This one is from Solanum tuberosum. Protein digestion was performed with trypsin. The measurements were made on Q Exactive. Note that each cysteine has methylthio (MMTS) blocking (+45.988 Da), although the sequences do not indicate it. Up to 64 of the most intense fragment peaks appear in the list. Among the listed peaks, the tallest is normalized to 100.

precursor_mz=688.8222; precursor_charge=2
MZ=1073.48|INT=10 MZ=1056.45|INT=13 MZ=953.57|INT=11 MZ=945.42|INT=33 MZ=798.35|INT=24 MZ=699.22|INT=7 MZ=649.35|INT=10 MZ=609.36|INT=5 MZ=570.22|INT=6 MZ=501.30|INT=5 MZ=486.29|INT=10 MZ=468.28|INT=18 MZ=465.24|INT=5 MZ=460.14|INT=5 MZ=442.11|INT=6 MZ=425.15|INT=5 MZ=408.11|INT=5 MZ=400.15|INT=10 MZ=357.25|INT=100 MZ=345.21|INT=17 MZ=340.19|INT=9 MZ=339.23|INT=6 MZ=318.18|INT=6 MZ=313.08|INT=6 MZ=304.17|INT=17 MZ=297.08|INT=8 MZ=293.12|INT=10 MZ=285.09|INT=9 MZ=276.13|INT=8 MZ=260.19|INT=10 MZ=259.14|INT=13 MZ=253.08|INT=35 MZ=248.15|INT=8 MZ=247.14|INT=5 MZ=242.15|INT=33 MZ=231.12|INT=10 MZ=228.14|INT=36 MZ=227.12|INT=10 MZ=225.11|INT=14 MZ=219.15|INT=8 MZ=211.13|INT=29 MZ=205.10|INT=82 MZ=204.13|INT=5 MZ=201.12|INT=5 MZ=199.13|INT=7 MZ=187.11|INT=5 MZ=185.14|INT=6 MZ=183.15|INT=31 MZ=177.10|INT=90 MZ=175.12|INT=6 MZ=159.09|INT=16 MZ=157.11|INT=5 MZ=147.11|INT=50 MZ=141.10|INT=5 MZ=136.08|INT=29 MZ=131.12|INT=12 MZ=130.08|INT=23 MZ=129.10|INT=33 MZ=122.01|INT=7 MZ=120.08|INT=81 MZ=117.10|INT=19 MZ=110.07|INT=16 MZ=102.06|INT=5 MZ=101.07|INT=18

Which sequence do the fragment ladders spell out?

The precursor ion (m/z 688.8222, charge 2+) has a neutral mass of 1375.630 Da.

y ions in order from the C-terminus, measured from water plus a proton (19.018):
y1 147.11: +128.09 = K
y2 260.19: +113.08 = L/I
y3 357.25: +97.06 = P
y4 486.29: +129.04 = E
y5 649.35: +163.06 = Y
y6 798.35: +149.00 = C(+45.99)
y7 945.42: +147.07 = F
y8 1073.48: +128.06 = Q
Delta mass, final y ion to intact peptide (MH+): 303.16 = possibly F + R (order not shown)

b fragments, read from the N-terminus, starting with one proton (1.007):
b2 205.10: +204.09 = possibly F + G (order not shown)
b3 304.17: +99.07 = V

So far the sequence reads [gap 204.09]VQFCYEPLK, with masses in place of the unread parts. I and L are not distinguished.

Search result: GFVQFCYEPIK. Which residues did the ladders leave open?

204.09 = GF (calculated 204.090)
Peptide mass: 1375.630 Da (calculated).

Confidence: 0.99
Peaks accounted for:
ion	m/z
y3	357.25
a2	177.10
b2	205.10
immonium F	120.08
y1	147.11
int(VQ)	228.14
y7	945.42
immonium Y	136.08
y6	798.35
y1-NH3	130.08
y4-H2O	468.28
b3	304.17
y8-NH3	1056.45
y4	486.29
y8	1073.48
y2	260.19
int(YE)	293.12
y5	649.35
int(QF)	276.13
int(CYE)	442.11
int(FCY)	460.14